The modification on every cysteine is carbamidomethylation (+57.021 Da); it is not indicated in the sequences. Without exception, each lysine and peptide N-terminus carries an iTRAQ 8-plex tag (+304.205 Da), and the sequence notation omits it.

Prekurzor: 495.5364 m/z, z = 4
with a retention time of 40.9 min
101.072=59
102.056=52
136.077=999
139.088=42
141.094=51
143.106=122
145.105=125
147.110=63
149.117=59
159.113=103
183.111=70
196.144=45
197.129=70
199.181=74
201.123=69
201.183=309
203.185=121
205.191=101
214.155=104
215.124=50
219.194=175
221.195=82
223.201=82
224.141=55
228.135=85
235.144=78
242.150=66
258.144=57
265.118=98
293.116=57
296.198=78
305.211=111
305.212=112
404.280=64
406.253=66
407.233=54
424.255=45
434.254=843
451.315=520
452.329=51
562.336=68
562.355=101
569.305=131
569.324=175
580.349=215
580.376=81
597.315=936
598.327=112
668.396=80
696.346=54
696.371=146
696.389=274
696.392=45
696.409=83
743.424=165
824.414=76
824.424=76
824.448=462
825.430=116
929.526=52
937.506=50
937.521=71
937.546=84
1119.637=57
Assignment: EYVQLISVYEK (0.99)
Mods: only the fixed ones; Molecular formula: C78[13C]14H147N19[15N]2O26; Monoisotopic mass: 1978.1237 Da; Precursor mass error: -3.6 ppm; Bonds covered: 9 of 10; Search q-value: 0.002; From protein: Olfactomedin-like domain-containing protein (OLFM4, A0ABI7YQ45); Residues: 116-126; Protein's organism: Felis catus
Peak labels: immonium Q at 101.072, immonium E at 102.056, immonium Y at 136.077, int(IS-H2O) at 183.111, int(IS) at 201.123, int(QL-CO) at 214.155, int(VQ) at 228.135, int(QL) at 242.150, whole tag at 305.211, a1 at 406.253, b1 at 434.254, y1 at 451.315, y2-H2O at 562.355, a2 at 569.324, y2 at 580.349, b2 at 597.315, a3 at 668.396, b3 at 696.389, y3 at 743.424, b4 at 824.448, y5 at 929.526, b5 at 937.521, b7-H2O at 1119.637

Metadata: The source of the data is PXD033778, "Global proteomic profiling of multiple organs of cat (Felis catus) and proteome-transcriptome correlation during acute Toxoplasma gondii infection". The sample was taken from Felis catus. Cats were orally infected with Toxoplasma gondii PRU cysts or given PBS, and six organs were harvested on day 7 post-infection. iTRAQ 8-plex proteomics compared infected and control cats in each organ. Recorded for this sample: time: 7 days post-infection. Proteins were cut into peptides with trypsin. Spectra were acquired on TripleTOF 5600.